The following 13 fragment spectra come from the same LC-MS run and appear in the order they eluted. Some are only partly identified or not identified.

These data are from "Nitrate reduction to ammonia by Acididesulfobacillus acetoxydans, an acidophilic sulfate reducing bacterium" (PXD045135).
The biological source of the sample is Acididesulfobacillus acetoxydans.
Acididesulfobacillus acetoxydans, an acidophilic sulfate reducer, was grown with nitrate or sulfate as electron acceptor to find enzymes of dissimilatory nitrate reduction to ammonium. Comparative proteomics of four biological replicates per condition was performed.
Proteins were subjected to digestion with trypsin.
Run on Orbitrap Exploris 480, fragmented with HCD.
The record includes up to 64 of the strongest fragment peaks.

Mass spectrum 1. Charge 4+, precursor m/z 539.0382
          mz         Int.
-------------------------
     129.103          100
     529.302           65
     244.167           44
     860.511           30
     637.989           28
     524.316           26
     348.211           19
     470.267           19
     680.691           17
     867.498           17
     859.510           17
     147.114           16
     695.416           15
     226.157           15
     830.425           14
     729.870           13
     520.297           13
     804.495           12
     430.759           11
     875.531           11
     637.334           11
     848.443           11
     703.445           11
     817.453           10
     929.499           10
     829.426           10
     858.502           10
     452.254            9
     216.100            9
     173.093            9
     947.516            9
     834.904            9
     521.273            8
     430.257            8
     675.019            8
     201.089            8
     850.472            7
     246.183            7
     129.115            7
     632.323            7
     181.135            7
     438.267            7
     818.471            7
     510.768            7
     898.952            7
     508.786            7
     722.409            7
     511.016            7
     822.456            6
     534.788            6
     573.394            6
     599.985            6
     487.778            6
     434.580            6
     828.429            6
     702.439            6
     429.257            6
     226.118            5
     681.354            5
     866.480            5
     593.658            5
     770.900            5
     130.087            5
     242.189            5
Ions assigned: 129.103 y1-H2O; 130.087 y1-NH3; 147.114 y1; 226.157 y2-H2O; 242.189 b2; 244.167 y2; 348.211 y6(2+); 452.254 y4-H2O; 470.267 y4; 510.768 y17(4+); 511.016 y17(4+) 13C; 534.788 parent-NH3(4+); 637.334 b16(3+); 637.989 y16(3+); 680.691 y17(3+); 695.416 y6; 729.870 b12(2+)
Assignment: LKDEKGKDQTWEPKPEPK
Assignment confidence: very likely
Modifications: none
Molecular formula: C96H153N25O31
Error: +3.4 ppm

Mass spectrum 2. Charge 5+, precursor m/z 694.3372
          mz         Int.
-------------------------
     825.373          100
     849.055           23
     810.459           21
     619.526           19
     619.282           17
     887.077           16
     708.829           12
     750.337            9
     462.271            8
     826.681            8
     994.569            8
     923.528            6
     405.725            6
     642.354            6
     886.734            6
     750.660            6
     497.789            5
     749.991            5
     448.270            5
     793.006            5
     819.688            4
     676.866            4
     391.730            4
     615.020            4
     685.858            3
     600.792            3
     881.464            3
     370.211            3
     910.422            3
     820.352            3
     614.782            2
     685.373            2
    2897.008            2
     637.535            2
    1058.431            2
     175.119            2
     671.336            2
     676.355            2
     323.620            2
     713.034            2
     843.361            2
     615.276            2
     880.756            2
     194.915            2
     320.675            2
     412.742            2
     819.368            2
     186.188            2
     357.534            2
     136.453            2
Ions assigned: 175.119 y1; 370.211 b7(2+); 405.725 b8(2+); 462.271 b9(2+); 497.789 b10(2+); 600.792 y11(2+); 642.354 b6; 708.829 y13(2+); 749.991 y21(3+); 793.006 y22(3+); 810.459 b8; 825.373 y23(3+); 849.055 y24(3+); 886.734 y25(3+); 910.422 y26(3+); 923.528 b9; 994.569 b10
Assignment: VLRESGPALAPEERSGEASDSEGRNEEASNPAR
Assignment confidence: very likely
Modifications: none
Molecular formula: C139H227N47O57
Error: +5.4 ppm

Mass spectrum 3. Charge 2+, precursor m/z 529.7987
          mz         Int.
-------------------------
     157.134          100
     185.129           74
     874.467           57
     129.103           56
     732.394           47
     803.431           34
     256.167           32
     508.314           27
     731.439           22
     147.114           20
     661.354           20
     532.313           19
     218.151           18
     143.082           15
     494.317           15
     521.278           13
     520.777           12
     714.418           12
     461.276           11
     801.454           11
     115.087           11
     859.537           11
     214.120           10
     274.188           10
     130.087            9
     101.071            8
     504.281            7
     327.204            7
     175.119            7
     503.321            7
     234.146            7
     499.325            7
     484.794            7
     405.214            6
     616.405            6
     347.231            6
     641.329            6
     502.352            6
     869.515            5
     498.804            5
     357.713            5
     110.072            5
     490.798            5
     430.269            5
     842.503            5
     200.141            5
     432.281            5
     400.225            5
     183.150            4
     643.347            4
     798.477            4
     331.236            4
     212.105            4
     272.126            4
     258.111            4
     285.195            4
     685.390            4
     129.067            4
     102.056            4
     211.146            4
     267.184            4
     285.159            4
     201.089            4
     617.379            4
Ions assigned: 102.056 imm(E); 115.087 internal AA-CO; 129.103 y1-H2O; 130.087 y1-NH3; 143.082 internal AA; 147.114 y1; 157.134 a2; 185.129 b2; 201.089 internal AE; 214.120 internal AAA; 234.146 y2; 256.167 b3; 272.126 internal AAE; 327.204 b4; 347.231 y3; 461.276 y4; 532.313 y5; 643.347 y6-H2O; 661.354 y6; 732.394 y7; 803.431 y8; 874.467 y9
Assignment: ALAAAEANLSK
Assignment confidence: near certain
Modifications: none
Molecular formula: C45H79N13O16
Error: +5.7 ppm

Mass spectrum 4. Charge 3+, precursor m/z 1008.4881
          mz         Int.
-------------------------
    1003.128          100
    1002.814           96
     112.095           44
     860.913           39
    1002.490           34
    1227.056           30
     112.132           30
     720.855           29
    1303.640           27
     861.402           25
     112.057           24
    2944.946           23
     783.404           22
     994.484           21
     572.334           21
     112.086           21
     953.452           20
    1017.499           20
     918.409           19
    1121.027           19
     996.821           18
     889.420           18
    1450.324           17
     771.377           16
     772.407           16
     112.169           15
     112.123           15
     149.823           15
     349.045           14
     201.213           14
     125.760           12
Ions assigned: 112.086 imm(R-NH3); 572.334 y4; 720.855 y14(2+); 771.377 y15(2+); 772.407 y6; 783.404 b8; 860.913 b16(2+); 889.420 b17(2+); 953.452 b19(2+); 1002.490 parent-H2O(3+); 1002.814 parent-NH3(3+); 1017.499 y9; 1121.027 y21(2+); 1303.640 y13
Assignment: RAGSAPKDQAQDQETHGGATSSAAEHFLR
Assignment confidence: very likely
Modifications: none
Molecular formula: C124H195N43O46
Error: +6.1 ppm

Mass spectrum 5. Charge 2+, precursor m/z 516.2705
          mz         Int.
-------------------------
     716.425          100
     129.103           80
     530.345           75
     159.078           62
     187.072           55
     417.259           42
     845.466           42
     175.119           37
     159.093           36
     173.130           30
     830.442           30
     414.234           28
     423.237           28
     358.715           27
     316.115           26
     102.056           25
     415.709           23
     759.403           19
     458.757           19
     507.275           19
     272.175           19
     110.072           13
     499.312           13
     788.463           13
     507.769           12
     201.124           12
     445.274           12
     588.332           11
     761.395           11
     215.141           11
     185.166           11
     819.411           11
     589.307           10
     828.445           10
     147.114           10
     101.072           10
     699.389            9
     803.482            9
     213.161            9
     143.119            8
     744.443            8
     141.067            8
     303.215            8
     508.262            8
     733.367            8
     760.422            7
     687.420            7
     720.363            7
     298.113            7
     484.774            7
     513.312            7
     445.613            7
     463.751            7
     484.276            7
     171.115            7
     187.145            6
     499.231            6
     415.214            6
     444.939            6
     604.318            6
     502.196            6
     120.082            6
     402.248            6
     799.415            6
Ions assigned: 102.056 imm(E); 129.103 y1-H2O; 147.114 y1; 159.078 a2; 159.093 imm(W); 187.072 b2; 303.215 y2; 316.115 b3; 358.715 y5(2+); 414.234 y6-H2O(2+); 417.259 y3; 423.237 y6(2+); 458.757 y7(2+); 502.196 b4; 513.312 y4-NH3; 530.345 y4; 699.389 y5-NH3; 716.425 y5; 828.445 y6-NH3; 845.466 y6
Assignment: DAEWLNRK
Assignment confidence: near certain
Modifications: none
Molecular formula: C45H70N14O14
Error: +6.6 ppm

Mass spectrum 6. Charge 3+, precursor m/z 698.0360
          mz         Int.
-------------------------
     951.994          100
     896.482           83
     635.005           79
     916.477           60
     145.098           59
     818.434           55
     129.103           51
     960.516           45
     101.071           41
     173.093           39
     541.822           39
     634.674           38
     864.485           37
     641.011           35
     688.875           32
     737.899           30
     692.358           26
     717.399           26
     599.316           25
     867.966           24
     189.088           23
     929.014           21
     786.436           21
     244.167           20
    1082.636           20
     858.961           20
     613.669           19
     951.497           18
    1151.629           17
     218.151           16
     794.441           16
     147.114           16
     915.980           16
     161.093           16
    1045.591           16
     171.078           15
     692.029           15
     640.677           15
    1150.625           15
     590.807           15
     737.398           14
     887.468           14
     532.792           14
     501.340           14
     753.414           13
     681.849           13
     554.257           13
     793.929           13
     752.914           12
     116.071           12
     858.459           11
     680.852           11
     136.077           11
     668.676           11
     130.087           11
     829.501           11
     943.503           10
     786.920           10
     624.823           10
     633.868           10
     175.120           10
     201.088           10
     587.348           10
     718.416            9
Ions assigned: 101.071 imm(Q); 129.103 y1-H2O; 130.087 y1-NH3; 145.098 a2; 147.114 y1; 173.093 b2; 218.151 y2; 501.340 y5; 640.677 y18(3+); 692.029 parent-H2O(3+); 692.358 parent-NH3(3+); 717.399 y13(2+); 752.914 y14(2+); 753.414 y14(2+) 13C; 786.436 y15-CH4SO(2+); 818.434 y15(2+); 858.961 y16-H2O(2+); 864.485 y17-CH4SO(2+); 867.966 y16(2+); 887.468 y17-H2O(2+); 896.482 y17(2+); 951.497 y18-H2O(2+); 951.994 y18-NH3(2+); 960.516 y18(2+)
Assignment: TAQGVMAM[+15.9949]RTDEGKVVAIAK
Assignment confidence: very likely
Modifications: oxidation on M8
Molecular formula: C87H154N26O29S2
Error: +2.2 ppm

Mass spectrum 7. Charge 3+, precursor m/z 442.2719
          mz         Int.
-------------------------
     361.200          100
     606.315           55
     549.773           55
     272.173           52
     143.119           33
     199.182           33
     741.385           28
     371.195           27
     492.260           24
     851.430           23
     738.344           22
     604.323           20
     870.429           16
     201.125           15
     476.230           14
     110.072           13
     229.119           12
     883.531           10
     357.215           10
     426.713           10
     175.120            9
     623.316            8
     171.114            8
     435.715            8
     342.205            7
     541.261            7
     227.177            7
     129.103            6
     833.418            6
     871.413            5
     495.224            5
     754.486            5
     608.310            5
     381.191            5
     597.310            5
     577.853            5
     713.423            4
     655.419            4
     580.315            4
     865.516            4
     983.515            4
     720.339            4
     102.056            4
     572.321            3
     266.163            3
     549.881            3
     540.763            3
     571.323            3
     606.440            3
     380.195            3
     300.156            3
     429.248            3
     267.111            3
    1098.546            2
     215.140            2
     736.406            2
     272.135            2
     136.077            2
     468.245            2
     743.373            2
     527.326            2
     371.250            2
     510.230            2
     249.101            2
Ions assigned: 102.056 imm(E); 143.119 a2; 171.114 b2; 175.120 y1; 272.173 y2; 300.156 b3; 527.326 b10(2+); 572.321 y5; 577.853 y10(2+)
Assignment: GLEVLLKGKDPR
Assignment confidence: very likely
Modifications: none
Molecular formula: C59H105N17O17
Error: +4.9 ppm
Probably co-isolated: ILDLEHKDWR/3 at m/z 442.24, with 227.177 b2; 342.205 b3; 361.200 y2; 476.230 y3; 604.323 y4; 741.385 y5; 870.429 y6; 983.515 y7; 1098.546 y8

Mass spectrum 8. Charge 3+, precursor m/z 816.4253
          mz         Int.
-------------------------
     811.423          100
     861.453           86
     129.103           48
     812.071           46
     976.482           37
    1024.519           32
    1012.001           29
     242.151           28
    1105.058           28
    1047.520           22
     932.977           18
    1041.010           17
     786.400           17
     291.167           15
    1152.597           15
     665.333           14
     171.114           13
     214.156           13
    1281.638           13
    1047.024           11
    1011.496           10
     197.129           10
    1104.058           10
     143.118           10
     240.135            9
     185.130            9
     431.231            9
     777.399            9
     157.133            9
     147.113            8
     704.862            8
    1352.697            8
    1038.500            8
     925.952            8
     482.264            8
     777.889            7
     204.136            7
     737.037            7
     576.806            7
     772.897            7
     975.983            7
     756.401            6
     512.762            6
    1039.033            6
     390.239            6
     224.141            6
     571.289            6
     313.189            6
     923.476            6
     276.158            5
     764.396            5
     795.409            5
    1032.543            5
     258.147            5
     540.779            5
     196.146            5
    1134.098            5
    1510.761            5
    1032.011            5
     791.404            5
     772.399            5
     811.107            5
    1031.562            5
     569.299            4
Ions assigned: 129.103 y1-H2O; 143.118 a2; 147.113 y1; 171.114 b2; 214.156 a3; 224.141 b3-H2O; 242.151 b3; 258.147 y2-H2O; 276.158 y2; 975.983 y17(2+); 1011.496 y18(2+); 1038.500 y19-NH3(2+); 1047.024 y19(2+); 1047.520 y19(2+) 13C
Assignment: GLALAATESNMQDLVNKKASEEK
Assignment confidence: very likely
Modifications: none
Molecular formula: C102H175N29O38S
Error: +6.8 ppm
Probably co-isolated: QLKESPWASAAEKYPVGSMVSGK/3 at m/z 817.42, with 204.136 y2; 291.167 y3; 390.239 y4; 665.333 y7; 764.396 y8; 861.453 y9; 1024.519 y10; 1352.697 y13; 1510.761 y15

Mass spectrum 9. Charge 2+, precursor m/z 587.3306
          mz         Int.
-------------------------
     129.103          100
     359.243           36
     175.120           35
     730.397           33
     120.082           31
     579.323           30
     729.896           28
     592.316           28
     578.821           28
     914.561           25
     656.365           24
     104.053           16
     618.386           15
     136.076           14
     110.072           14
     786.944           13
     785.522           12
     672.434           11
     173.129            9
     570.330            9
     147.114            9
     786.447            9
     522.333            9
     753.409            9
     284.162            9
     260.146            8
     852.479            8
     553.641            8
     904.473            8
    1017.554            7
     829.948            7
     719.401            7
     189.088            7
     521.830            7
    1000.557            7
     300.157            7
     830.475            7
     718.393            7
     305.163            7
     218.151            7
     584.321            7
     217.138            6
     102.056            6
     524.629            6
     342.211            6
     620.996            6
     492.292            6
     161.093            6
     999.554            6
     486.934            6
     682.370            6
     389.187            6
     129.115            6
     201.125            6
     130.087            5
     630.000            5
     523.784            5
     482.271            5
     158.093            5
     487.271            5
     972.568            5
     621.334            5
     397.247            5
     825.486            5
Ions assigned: 102.056 imm(E); 120.082 imm(F); 129.115 a1; 158.093 y1-NH3; 175.120 y1; 300.157 internal EAV; 305.163 y2-NH3; 492.292 y4; 578.821 parent-NH3(2+); 579.323 parent-NH3(2+) 13C; 621.334 y5; 682.370 b5; 718.393 y6; 753.409 b6; 852.479 b7; 904.473 y7; 999.554 b8; 1000.557 b8 13C; 1017.554 y8
Assignment: RLWPEAVFR
Assignment confidence: near certain
Modifications: none
Molecular formula: C56H84N16O12
Error: +1.0 ppm
Probably co-isolated: MKELVELLAK/2 at m/z 587.35, with 147.114 y1; 218.151 y2; 260.146 b2; 389.187 b3; 672.434 y6; 785.522 y7; 914.561 y8

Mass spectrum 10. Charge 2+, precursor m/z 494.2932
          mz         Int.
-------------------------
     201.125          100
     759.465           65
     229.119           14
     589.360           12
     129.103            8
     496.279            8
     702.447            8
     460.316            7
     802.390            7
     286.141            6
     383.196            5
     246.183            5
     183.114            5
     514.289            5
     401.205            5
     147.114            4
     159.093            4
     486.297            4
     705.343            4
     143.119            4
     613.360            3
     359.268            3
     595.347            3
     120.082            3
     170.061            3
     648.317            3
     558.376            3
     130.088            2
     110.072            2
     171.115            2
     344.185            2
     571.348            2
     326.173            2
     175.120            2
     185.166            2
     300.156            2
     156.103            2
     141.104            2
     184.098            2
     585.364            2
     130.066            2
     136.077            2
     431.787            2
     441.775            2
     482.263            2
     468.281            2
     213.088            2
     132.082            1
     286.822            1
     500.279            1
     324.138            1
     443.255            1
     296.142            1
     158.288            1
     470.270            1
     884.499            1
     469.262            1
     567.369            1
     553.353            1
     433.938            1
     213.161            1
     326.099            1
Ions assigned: 129.103 y1-H2O; 130.088 y1-NH3; 143.119 internal LG-CO; 147.114 y1; 171.115 internal LG; 185.166 internal LV-CO; 201.125 a2; 213.161 internal LV; 229.119 b2; 246.183 y2; 286.141 b3; 300.156 internal GLE; 326.173 internal LET-H2O; 344.185 internal LET; 359.268 y3; 401.205 internal GLET; 443.255 internal ETLV; 460.316 y4; 571.348 y5-H2O; 589.360 y5; 702.447 y6; 759.465 y7
Assignment: DLGLETLVK
Assignment confidence: near certain
Modifications: none
Molecular formula: C44H78N10O15
Error: +7.1 ppm

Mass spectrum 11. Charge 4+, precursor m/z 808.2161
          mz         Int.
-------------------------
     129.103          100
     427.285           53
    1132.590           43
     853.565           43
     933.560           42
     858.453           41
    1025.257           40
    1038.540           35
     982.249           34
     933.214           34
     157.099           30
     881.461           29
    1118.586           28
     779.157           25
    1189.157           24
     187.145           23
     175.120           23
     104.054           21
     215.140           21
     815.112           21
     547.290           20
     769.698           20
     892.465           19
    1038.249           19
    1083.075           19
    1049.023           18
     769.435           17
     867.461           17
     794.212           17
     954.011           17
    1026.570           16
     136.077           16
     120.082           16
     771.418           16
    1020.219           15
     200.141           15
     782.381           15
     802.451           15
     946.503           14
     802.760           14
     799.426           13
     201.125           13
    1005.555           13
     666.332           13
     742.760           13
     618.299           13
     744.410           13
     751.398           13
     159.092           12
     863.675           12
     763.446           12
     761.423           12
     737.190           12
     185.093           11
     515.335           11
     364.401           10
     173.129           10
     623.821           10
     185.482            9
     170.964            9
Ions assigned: 120.082 imm(F); 129.103 a2; 157.099 b2; 175.120 y1; 427.285 y7(2+); 515.335 y4; 853.565 y7; 933.214 y24(3+); 982.249 y25(3+); 1025.257 y26(3+); 1083.075 b19(2+); 1132.590 b20(2+); 1189.157 b21(2+)
Assignment: GVEFGEIVIPPRRVEDEELVLPLKQVIR
Assignment confidence: very likely
Modifications: none
Molecular formula: C147H245N39O42
Error: +3.7 ppm

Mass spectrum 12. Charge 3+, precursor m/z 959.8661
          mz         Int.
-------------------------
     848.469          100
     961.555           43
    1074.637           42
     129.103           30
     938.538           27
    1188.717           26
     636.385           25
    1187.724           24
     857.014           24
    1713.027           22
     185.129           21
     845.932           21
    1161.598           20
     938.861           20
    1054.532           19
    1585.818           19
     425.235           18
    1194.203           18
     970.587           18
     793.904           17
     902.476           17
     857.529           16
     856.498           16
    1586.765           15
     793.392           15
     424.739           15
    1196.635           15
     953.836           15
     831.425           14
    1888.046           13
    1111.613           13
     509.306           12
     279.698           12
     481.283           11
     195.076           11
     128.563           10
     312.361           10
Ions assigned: 129.103 y1-H2O; 424.739 y7(2+); 481.283 y8(2+); 848.469 y7; 961.555 y8; 1074.637 y9; 1111.613 b10
Assignment: DFLHKASAQIVKNHDVIIMENLTIK
Assignment confidence: toss-up

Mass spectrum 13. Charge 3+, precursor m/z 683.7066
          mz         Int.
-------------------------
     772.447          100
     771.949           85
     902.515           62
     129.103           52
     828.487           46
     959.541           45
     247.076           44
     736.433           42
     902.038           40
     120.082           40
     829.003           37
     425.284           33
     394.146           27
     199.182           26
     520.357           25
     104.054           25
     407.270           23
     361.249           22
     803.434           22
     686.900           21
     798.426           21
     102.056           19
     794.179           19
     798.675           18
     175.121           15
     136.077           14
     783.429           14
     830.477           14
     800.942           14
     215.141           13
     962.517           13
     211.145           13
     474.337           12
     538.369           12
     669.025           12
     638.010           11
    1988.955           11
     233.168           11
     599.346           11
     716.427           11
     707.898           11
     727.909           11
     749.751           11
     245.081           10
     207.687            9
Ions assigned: 102.056 imm(E); 104.054 imm(M); 120.082 imm(F); 129.103 y1-H2O; 247.076 b2; 394.146 b3; 686.900 y11(2+); 727.909 y12-NH3(2+); 736.433 y12(2+); 771.949 y13(2+); 772.447 y13(2+) 13C; 828.487 y14(2+); 902.038 y15(2+); 959.541 y16(2+)
Assignment: MDFLAVNLEALERRFPK
Assignment confidence: very likely
Modifications: none
Molecular formula: C93H149N25O25S
Error: +5.0 ppm